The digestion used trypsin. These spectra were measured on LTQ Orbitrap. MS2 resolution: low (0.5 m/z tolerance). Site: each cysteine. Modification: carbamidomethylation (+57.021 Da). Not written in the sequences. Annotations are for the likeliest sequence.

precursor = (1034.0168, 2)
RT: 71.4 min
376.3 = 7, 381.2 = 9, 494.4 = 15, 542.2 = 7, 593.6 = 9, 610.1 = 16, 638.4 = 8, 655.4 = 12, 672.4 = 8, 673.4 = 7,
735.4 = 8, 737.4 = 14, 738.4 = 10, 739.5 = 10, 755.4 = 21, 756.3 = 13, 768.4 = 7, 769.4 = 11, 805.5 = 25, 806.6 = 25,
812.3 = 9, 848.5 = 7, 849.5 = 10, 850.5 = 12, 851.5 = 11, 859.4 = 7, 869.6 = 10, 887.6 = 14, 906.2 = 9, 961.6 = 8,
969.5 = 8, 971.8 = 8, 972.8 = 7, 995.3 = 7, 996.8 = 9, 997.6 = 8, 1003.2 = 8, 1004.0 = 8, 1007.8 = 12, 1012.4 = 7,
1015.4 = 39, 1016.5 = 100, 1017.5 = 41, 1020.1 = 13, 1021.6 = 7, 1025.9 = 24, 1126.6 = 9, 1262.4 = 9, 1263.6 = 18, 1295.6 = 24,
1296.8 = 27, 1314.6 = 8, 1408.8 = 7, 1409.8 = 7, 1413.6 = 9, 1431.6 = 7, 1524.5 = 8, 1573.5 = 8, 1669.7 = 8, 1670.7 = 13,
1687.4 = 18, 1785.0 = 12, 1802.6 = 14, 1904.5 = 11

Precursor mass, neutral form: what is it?
The m/z less the proton mass (1.00728), all multiplied by 2, is 2066.019 Da.

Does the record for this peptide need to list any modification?
Yes, it bears a heavy SILAC label on K19.

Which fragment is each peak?
* 381.2 = y3
* 494.4 = y4
* 593.6 = y5
* 755.4 = b7-NH3
* 756.3 = b7-NH3 iso1
* 769.4 = y14++
* 805.5 = y7
* 812.3 = y15++
* 859.4 = b8
* 1262.4 = b12
* 1295.6 = y12
* 1408.8 = y13
* 1409.8 = y13 iso1
* 1573.5 = b15
* 1669.7 = b16-NH3

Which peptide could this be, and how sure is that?
NNNTSQISSTNTPDVIDLK[Label:13C(6)]
Confidence in the match: very strong, 99%

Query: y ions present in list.
y3, y4, y5, y7, y12, y13, y14 and y15.

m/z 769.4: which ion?
m/z 769.4 is assigned as y14++, that is, the last 14 residues (QISSTNTPDVIDLK), charge 2+.

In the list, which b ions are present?
b8, b12 and b15.

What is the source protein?
Actin-like protein ARP8 (ARP8, Q12386), residues 226 to 244.